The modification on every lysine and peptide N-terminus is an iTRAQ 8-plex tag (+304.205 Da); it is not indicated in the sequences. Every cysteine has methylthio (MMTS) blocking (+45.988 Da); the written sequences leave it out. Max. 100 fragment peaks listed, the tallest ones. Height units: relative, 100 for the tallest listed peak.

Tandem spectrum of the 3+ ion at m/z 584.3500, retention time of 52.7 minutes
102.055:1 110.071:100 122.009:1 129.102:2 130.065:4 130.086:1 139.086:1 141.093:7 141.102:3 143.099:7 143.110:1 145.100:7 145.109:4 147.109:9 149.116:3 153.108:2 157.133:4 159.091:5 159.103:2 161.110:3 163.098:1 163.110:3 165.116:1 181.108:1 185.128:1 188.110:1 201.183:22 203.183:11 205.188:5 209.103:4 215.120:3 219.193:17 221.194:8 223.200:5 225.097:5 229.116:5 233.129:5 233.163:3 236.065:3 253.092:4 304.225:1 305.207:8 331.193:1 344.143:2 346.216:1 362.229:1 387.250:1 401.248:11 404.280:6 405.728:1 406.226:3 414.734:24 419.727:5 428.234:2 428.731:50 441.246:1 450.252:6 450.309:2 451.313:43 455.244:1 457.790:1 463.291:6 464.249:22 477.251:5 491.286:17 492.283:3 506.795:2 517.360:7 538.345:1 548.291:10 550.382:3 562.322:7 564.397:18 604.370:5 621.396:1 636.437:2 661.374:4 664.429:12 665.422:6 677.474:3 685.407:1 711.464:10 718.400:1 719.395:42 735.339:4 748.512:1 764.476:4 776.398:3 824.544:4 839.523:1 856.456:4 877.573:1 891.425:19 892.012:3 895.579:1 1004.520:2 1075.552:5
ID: WIDHAIFLK
Certainty: confident
Other candidates: n/a
Modified residues: only the fixed ones | Elemental formula: C71[13C]14H131N19[15N]2O18 | Monoisotopic mass: 1750.0391 Da | Mass error: -6.3 ppm | Share of listed intensity explained: 53% | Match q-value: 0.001 | Neutral mass: 1750.028 Da | Residues whose order the peaks leave open: none
Assigned peaks: 110.07 [Imm-H]; 157.13 [internal AI-CO]; 159.09 [Imm-W]; 181.11 [internal HA-CO]; 185.13 [internal AI]; 209.10 [internal HA]; 225.10 [internal DH-CO]; 229.12 [internal ID]; 253.09 [internal DH]; 305.21 [cleaved tag]; 419.73 [b4-H2O++]; 428.73 [b4++]; 451.31 [y1]; 455.24 [b5-H2O++]; 463.29 [a1]; 464.25 [b5++]; 491.29 [b1]; 564.40 [y2]; 604.37 [b2]; 711.46 [y3]; 719.40 [b3]; 824.54 [y4]; 856.46 [b4]; 895.58 [y5]

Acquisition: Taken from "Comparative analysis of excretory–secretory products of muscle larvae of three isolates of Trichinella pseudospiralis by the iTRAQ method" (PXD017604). Sample: Trichinella pseudospiralis. Recorded for this sample: material: excretory-secretory products of muscle larvae; time: muscle larva stage; isolates mixed: USA, Australia, Russia (2 channels each). Proteolysis: trypsin. Run on Q Exactive.